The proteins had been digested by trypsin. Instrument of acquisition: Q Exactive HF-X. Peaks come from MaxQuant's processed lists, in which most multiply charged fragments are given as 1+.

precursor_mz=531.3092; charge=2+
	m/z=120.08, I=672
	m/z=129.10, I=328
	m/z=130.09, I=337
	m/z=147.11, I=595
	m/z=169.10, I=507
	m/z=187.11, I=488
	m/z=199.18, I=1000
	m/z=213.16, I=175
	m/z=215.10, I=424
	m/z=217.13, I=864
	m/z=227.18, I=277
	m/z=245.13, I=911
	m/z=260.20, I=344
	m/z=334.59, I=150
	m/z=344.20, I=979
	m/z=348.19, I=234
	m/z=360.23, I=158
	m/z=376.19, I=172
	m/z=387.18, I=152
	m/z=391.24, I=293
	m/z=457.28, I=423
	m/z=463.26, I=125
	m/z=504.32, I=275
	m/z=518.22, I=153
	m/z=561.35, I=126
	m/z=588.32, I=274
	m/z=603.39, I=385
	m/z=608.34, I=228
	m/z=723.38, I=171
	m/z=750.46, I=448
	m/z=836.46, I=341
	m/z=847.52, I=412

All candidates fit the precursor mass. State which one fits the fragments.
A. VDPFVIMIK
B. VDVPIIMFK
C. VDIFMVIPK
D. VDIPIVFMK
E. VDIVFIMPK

Option: A; peptide: VDPFVIMIK. Ion matches (b and y): 8 for A, 3 for B, 3 for C, 3 for D and 3 for E.

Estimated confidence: 0.99
Peaks accounted for: internal PFV (344.20), immonium F (120.08), y1 (147.11), a2 (187.11), y6 (750.46), b2 (215.10), internal PFVI (457.28), y7 (847.52), y5 (603.39), y2 (260.20), y1-17 (130.09), y1-18 (129.10), y3 (391.24), y4 (504.32), internal PFVIM (588.32), internal FVI (360.23)